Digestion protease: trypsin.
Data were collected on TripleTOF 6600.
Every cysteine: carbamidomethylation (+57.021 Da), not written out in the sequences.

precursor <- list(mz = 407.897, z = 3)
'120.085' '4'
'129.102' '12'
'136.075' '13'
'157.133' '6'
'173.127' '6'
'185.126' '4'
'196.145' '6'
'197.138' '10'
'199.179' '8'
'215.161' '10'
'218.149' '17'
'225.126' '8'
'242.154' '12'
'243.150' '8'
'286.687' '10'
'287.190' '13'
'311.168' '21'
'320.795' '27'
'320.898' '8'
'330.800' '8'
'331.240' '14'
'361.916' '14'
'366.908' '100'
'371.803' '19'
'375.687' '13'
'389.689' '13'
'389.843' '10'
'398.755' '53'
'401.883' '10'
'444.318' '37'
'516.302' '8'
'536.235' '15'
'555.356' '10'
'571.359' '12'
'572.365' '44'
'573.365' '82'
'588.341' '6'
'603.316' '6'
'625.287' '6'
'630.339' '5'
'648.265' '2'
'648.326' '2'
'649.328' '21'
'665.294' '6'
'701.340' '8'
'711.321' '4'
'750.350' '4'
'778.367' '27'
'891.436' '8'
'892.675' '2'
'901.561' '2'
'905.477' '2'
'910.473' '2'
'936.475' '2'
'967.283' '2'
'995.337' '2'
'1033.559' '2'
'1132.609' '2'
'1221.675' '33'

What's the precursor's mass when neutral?
1220.669 Da, i.e. (m/z − 1.00728) × 3.

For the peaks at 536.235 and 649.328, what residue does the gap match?
Measured gap 113.093 versus residue mass 113.084: a match to leucine or isoleucine (L/I).

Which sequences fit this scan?
YKEDIELIAK
Est. probability: 99%

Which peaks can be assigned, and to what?
218.15 is y2; 331.24 is y3; 444.32 is y4; 573.37 is y5; 287.19 is y5++; 536.24 is b4; 649.33 is b5; 778.37 is b6; 389.69 is b6++; 891.44 is b7; 129.10 is y1-H2O; 555.36 is y5-H2O; 1221.68 is p; 136.08 is immonium Y

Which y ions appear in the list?
y2, y3, y4 and y5.

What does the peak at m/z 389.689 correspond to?
mz=389.689; ion=b6++; description=the first 6 residues (YKEDIE), charge 2+

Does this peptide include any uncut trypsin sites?
1; cleavage was missed after K2.